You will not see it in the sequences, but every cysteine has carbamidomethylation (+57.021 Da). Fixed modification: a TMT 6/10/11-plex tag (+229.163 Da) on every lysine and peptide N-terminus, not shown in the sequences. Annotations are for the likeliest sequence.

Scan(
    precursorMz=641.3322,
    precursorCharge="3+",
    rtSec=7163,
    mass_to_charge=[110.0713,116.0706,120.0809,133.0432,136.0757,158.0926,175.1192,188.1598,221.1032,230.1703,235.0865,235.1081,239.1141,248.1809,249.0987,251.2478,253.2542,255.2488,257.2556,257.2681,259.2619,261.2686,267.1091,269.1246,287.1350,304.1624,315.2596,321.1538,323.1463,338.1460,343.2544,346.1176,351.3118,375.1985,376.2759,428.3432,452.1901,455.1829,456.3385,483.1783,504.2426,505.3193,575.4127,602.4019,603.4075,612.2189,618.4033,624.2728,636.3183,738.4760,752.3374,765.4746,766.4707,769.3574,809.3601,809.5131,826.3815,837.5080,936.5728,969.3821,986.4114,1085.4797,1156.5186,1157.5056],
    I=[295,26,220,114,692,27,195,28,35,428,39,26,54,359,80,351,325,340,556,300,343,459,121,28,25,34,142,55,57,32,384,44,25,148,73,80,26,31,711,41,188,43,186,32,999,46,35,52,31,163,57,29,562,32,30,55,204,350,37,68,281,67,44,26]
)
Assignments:
175.1192 y(1)
304.1624 y(2)
375.1985 y(3)
504.2426 y(4)
321.1538 y(5)++
769.3574 y(6)
826.3815 y(7)
986.4114 y(8)
1085.4797 y(9)
1156.5186 y(10)
343.2544 b(1)
456.3385 b(2)
603.4075 b(3)
766.4707 b(4)
837.5080 b(5)
936.5728 b(6)
158.0926 y(1)-NH3
287.1350 y(2)-NH3
624.2728 y(5)-NH3
752.3374 y(6)-NH3
809.3601 y(7)-NH3
969.3821 y(8)-NH3
315.2596 a(1)
428.3432 a(2)
575.4127 a(3)
738.4760 a(4)
809.5131 a(5)
235.1081 int. YA
239.1141 int. HE-CO
249.0987 int. HE-H2O
267.1091 int. HE
323.1463 int. GQH
338.1460 int. HEA
346.1176 int. CGQ
452.1901 int. GQHE
483.1783 int. CGQH
110.0713 Imm-H
120.0809 Imm-F
133.0432 Imm-C(cam)
136.0757 Imm-Y
230.1703 intact tag
Peptide candidates:
  LLFYAVCGQHEAER - 99%
Molecular formula: C83[13C]4H133N22[15N]O24S; Calculated mass: 1920.9719 Da; Backbone bonds with an ion: 13 of 13; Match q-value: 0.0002; Protein: Lysophosphatidic acid phosphatase type 6 (MGAL_10B025704, A0A8B6HA94); Species: Mytilus galloprovincialis; Precursor neutral mass: 1920.975 Da

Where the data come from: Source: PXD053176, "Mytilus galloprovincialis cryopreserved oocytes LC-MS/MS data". Sampled organism(s): Mytilus galloprovincialis. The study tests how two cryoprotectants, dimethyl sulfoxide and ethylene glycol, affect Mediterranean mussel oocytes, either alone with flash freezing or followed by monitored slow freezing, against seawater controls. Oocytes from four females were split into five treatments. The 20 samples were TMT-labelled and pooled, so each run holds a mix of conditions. The sample: material: oocytes; multiplexed conditions: seawater control, DMSO 1.5 M, ethylene glycol 1.5 M, each cryoprotectant with flash freezing or monitored slow freezing; fraction: 6. Peptides were produced with trypsin as the protease. Instrument for these spectra: LTQ Orbitrap Elite.